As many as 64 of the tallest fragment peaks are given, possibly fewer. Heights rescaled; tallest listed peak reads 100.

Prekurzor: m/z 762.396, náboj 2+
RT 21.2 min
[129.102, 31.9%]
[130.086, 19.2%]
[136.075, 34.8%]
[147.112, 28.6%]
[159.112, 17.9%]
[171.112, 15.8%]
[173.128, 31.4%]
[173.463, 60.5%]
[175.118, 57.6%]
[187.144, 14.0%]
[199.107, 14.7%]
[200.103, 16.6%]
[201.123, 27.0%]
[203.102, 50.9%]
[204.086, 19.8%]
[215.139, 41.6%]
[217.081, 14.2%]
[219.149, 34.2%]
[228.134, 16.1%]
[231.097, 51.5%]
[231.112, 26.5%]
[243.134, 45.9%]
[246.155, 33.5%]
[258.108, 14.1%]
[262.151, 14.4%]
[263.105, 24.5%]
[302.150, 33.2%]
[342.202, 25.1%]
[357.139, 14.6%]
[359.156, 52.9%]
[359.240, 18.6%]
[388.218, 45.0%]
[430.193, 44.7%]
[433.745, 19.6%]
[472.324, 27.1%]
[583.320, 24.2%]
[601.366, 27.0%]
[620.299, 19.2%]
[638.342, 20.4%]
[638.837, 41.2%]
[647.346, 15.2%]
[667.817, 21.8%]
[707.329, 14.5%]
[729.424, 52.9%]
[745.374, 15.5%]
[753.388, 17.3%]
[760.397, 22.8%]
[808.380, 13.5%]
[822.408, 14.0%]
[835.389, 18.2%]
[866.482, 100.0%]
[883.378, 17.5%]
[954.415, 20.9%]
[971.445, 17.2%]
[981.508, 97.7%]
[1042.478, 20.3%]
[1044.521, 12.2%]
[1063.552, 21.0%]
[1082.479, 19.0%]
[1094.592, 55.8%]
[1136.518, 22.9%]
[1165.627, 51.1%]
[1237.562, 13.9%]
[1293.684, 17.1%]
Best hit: TEQALDHQELIAR
Reliability: 99%
Explained intensity: 53%
Fragment annotation: 175.118 y1, 200.103 int QA, 203.102 a2, 215.139 int EL-CO, 231.097 b2, 243.134 int EL, 246.155 y2, 258.108 int EQ, 359.156 b3, 359.240 y3, 430.193 b4, 433.745 y7^2, 472.324 y4, 583.320 y10^2, 601.366 y5, 638.342 y11-H2O^2, 638.837 y11-NH3^2, 647.346 y11^2, 729.424 y6, 753.388 prec-H2O^2, 866.482 y7, 981.508 y8, 1094.592 y9, 1165.627 y10, 1293.684 y11

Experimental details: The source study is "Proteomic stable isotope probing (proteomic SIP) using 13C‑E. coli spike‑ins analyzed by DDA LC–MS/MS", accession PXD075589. Sample details: organism: mouse gut microbiome with Escherichia coli spike-in; material: feces peptides spiked with E. coli peptides; treatment: 13C-labeled E. coli peptide spike-in; dose: 2 atom% 13C. Peptides were produced with trypsin as the protease. Instrument and fragmentation method: Orbitrap Fusion, HCD.